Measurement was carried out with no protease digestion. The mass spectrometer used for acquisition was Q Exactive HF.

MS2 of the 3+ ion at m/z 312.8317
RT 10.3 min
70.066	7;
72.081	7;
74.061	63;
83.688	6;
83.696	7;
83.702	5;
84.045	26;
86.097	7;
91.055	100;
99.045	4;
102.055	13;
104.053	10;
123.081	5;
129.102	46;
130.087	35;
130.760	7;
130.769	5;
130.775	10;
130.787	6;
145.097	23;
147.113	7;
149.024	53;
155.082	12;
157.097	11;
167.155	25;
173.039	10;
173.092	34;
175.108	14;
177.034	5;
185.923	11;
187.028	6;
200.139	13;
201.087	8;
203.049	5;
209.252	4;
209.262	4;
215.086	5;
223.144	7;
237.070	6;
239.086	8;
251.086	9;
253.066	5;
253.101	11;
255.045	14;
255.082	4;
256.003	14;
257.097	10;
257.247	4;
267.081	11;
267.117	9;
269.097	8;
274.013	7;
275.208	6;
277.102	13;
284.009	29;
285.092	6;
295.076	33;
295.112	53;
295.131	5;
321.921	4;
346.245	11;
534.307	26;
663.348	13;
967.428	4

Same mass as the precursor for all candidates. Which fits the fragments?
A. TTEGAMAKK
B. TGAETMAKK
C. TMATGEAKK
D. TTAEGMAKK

Choose D, TTAEGMAKK.

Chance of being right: 95%
Ion assignments: 74.061 = y1^2, 84.045 = imm E-18, 102.055 = imm E, 104.053 = imm M, 129.102 = y1-18, 130.087 = y1-17, 147.113 = y1, 175.108 = a2, 275.208 = y2, 346.245 = y3, 534.307 = y5, 663.348 = y6